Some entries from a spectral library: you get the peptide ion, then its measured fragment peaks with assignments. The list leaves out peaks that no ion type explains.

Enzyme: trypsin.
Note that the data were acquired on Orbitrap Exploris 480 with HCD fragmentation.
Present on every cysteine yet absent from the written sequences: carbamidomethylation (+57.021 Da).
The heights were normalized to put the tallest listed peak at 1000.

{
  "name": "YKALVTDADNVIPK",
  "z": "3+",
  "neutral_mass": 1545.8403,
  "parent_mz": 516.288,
  "MZ": [129.1026,130.0868,136.0760,147.1131,226.1544,244.1658,292.1667,357.2499,476.2943,575.3618,685.3899,756.4296,791.4364,871.4525],
  "i": [1000,68,285,188,45,430,46,66,52,61,105,78,55,84],
  "assignment": ["y1-H2O+","y1-NH3+","immonium Y","y1+","y2-H2O+","y2+","b2+","y3+","b4+","b5+","y6+","y7+","b7+","y8+"]
}
Probability: 0.99

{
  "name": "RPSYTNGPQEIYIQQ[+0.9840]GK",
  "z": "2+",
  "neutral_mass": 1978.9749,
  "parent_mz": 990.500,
  "MZ": [101.0710,129.1025,130.0869,136.0759,147.1131,204.1344,254.1614,315.1678,333.1772,443.2256,444.2099,461.2361,565.7647,574.3208,622.3104,703.8390,719.3520,737.3861,776.3738,850.4677,917.4482,973.4803,981.4828,981.9861,1001.4776,1130.5209,1215.6133,1243.6111,1378.6848,1406.6709,1491.7616,1519.7549,1647.8243,1776.8569,1833.8768],
  "i": [73,249,61,115,145,395,112,180,389,220,239,378,281,263,201,171,112,334,71,93,60,86,731,1000,98,274,66,435,65,367,177,571,431,109,62],
  "assignment": ["immonium Q","y1-H2O+","y1-NH3+","immonium Y","y1+","y2+","b2+","y3-H2O+","y3+","y4-H2O+","y4-NH3+","y4+","b10++","y5+","b11++","b12++","b6+","y6+","b7+","y7+","b16++","a9+","p-H2O++","p-NH3++","b9+","b10+","a11+","b11+","a12+","b12+","a13+","b13+","b14+","b15+","b16+"]
}
Probability: 0.98